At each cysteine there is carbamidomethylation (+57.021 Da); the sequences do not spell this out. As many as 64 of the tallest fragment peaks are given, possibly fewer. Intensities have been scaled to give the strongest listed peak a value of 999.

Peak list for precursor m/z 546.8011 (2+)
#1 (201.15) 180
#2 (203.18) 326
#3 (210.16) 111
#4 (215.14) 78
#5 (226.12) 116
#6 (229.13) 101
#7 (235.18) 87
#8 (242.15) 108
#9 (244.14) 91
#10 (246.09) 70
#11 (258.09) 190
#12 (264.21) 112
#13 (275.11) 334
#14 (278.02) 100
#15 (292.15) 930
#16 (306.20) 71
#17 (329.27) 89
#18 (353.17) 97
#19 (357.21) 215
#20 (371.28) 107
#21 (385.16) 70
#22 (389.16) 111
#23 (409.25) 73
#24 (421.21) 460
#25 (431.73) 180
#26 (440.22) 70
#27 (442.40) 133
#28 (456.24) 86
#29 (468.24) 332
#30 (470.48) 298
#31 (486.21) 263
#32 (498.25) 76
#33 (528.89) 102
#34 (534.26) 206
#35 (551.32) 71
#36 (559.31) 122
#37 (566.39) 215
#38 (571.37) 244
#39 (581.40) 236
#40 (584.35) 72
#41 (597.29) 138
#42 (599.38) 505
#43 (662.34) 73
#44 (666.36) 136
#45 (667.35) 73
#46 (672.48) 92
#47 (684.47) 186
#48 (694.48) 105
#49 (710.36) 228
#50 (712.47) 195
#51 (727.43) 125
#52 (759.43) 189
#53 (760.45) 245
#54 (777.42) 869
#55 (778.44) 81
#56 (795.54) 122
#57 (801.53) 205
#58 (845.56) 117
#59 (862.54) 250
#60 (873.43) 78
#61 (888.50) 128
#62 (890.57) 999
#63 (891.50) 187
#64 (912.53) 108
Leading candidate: YQELKDIIA (99%)
Modifications: none | Error: +1.3 ppm | Share of listed intensity explained: 47% | Cleavage: one end was not made by the enzyme | Order not fixed by the main ion series: Y1-Q2, I8-A9
Explained peaks:
890.57 → b7
292.15 → b2
777.42 → b6
421.21 → b3
275.11 → b2-NH3
203.18 → y2
862.54 → a7
760.45 → b6-NH3
534.26 → b4
801.53 → y7
759.43 → b6-H2O
891.50 → b7+i
559.31 → y5
264.21 → a2
912.53 → y8-NH3
672.48 → y6
778.44 → b6+i
873.43 → b7-NH3
662.34 → b5

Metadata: Protease: trypsin. The fragments were produced by HCD. Low-resolution MS/MS; allow 0.5 m/z on fragment masses.